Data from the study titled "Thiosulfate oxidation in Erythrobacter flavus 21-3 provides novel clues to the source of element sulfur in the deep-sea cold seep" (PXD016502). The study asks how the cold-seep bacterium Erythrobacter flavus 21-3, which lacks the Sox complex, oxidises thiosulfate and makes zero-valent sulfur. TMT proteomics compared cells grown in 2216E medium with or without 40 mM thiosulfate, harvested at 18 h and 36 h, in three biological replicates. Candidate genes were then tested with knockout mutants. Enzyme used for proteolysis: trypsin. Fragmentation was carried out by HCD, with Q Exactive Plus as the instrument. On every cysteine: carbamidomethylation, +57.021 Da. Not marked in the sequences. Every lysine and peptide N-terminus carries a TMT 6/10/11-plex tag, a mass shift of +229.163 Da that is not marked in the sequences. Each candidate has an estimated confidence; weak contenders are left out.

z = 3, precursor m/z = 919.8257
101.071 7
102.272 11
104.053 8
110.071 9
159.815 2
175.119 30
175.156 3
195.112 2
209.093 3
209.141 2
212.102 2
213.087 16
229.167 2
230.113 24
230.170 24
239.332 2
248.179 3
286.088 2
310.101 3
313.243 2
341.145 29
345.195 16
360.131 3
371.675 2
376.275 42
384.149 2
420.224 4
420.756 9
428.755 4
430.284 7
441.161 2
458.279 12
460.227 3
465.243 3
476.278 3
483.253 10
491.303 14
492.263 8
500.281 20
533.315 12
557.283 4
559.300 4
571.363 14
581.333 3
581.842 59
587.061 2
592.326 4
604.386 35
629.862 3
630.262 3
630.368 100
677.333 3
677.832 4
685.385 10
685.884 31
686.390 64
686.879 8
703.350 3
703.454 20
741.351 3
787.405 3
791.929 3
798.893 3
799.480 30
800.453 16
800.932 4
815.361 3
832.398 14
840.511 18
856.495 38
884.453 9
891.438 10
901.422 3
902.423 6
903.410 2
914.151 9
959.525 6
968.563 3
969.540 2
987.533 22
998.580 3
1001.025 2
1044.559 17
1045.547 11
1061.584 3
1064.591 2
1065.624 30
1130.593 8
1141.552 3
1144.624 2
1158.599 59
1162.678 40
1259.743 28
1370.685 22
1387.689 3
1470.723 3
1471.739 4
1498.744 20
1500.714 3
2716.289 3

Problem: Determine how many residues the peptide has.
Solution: 21 residues in total.

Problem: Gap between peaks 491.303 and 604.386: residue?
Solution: They sit 113.083 apart, and that matches leucine or isoleucine (L/I) (residue mass 113.084).

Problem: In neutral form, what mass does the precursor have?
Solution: Neutral mass = 3 × (m/z − 1.00728) = 2756.455 Da.

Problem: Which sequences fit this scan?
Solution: DIIDLGMGNPDQPPPQHVIDK
Probability correct: 99%

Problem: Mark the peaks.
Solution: y1 (376.275), y2 (491.303), y3 (604.386), y4 (703.454), y5 (840.511), y5^2 (420.756), y6 (968.563), y7 (1065.624), y7^2 (533.315), y8 (1162.678), y8^2 (581.842), y9 (1259.743), y9^2 (630.368), b1 (345.195), b2 (458.279), b3 (571.363), b4 (686.390), b5 (799.480), b6 (856.495), b7 (987.533), b8 (1044.559), b9 (1158.599), b11 (1370.685), b12 (1498.744), y6-NH3^2 (476.278), y10-H2O^2 (685.385), y10-NH3^2 (685.884), y12-NH3^2 (791.929), a2 (430.284), prec-NH3^3 (914.151), int PP (195.112), int NP (212.102), int PD (213.087), int PDQ (341.145), int GMGN (360.131), int GNPD (384.149), int QPPP (420.224), int PPQH (460.227), int HVID (465.243), int PPPQH (557.283), int PPQHV (559.300), Imm-Q (101.071), Imm-M (104.053), Imm-H (110.071), cleaved tag (230.170)

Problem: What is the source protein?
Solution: Aminotransferase (D0Y83_15410, A0A3T1CLD1), residues 32 to 52.

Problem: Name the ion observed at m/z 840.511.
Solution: m/z 840.511 is due to y5, that is, the last 5 residues (HVIDK), charge 1+.